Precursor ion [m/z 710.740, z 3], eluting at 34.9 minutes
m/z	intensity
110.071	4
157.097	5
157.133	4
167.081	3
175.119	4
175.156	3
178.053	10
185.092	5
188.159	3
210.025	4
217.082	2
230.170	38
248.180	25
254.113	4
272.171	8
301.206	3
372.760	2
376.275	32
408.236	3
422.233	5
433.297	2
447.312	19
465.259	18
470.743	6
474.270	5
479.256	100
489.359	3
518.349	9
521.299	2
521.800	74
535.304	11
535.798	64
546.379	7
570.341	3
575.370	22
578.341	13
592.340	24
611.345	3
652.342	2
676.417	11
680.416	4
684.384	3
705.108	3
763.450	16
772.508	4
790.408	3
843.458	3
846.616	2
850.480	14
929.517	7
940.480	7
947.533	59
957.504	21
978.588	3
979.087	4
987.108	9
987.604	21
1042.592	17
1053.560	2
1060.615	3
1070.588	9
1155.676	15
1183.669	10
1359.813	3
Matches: {"[+229.1629]-GGRGASQNIIPSSTGAAK[+229.1629]": "secure"}
Modifications: a TMT 6/10/11-plex tag on the N-terminus and a TMT 6/10/11-plex tag on K18
Chemical formula: C84[13C]8H158N26[15N]2O29
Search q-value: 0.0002
Measured neutral mass: 2129.198 Da
Residues whose order the peaks leave open: G1-Q7
Marked peaks:
| m/z | ion |
|---|---|
| 376.275 | y1 |
| 447.312 | y2 |
| 518.349 | y3 |
| 575.370 | y4 |
| 676.417 | y5 |
| 763.450 | y6 |
| 850.480 | y7 |
| 947.533 | y8 |
| 474.270 | y8²⁺ |
| 1060.615 | y9 |
| 843.458 | b7 |
| 422.233 | b7²⁺ |
| 957.504 | b8 |
| 479.256 | b8²⁺ |
| 1070.588 | b9 |
| 535.798 | b9²⁺ |
| 1183.669 | b10 |
| 592.340 | b10²⁺ |
| 684.384 | b12²⁺ |
| 929.517 | y8-H2O |
| 611.345 | b5-NH3 |
| 940.480 | b8-NH3 |
| 470.743 | b8-NH3²⁺ |
| 1053.560 | b9-NH3 |
| 1042.592 | a9 |
| 1155.676 | a10 |
| 157.097 | internal PS-CO |
| 167.081 | internal PS-H2O |
| 185.092 | internal PS |
| 230.170 | intact tag |

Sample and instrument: The peptides result from digestion with trypsin.